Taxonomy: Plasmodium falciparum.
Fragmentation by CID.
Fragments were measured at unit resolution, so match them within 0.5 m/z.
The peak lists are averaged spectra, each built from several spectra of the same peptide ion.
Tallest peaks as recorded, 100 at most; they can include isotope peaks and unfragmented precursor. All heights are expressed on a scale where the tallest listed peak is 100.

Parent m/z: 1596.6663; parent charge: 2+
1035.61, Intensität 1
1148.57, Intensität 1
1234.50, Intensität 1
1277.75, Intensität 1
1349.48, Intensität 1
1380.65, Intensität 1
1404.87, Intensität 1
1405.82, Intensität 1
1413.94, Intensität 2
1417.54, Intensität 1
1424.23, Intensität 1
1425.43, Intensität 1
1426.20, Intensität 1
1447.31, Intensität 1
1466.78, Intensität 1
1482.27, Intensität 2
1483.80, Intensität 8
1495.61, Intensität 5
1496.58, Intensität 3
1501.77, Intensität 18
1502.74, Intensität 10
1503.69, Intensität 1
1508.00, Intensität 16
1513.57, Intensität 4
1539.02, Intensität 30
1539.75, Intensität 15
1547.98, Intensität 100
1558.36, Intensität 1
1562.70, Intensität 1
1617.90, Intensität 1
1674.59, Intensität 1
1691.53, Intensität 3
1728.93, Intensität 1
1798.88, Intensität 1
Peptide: LGENVNDGAS[+79.9663]ENS[+79.9663]EDPKKLTEQEENGTK - very likely, 85% or anything else - long shot, 15%
Elemental formula: C122H200N36O60P2 | Monoisotopic mass: 3191.3181 Da | Explained intensity: 60% | Backbone bonds with an ion: 1 of 27 | Residues whose order the peaks leave open: L1-D15, P16-K28
Assignments: y13+ = 1501.77; b15+ = 1691.53; y13-H2O+ = 1483.80; b13-H3PO4+ = 1349.48; parent-H3PO4++ = 1547.98; y13+ isotope = 1502.74